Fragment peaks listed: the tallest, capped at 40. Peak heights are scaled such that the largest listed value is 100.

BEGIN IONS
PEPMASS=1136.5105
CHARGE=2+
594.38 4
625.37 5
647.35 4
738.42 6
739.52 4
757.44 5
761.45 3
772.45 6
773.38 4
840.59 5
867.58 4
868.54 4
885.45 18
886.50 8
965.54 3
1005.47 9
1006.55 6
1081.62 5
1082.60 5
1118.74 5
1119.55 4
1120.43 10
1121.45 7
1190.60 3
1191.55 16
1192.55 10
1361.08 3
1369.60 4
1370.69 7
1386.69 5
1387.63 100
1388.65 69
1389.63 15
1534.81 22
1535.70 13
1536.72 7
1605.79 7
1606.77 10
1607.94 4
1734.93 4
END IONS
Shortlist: {"IDFYQAFPVADEN[Deamidated]NTNEQR": 0.70, "IDFYQAFPVADENN[Deamidated]TNEQR": 0.20}
The site of the modification is ambiguous.
Neutral mass: 2271.006 Da
Ions assigned (best match):
mz,ion
647.35,y5
761.45,y6
1005.47,y8
1120.43,y9
1191.55,y10
1387.63,y12
1534.81,y13
1605.79,y14
738.42,b6
885.45,b7
1081.62,b9
1369.60,y12-H2O
1370.69,y12-NH3
965.54,b8-NH3
886.50,b7 iso1
1006.55,y8 iso1
1121.45,y9 iso1
1192.55,y10 iso1
1388.65,y12 iso1
1535.70,y13 iso1

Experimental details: The study's record names Bathymodiolus thermophilus and Bathymodiolus azoricus. Peptides were generated by digestion with trypsin. Fragments were measured at unit resolution, so match them within 0.5 m/z.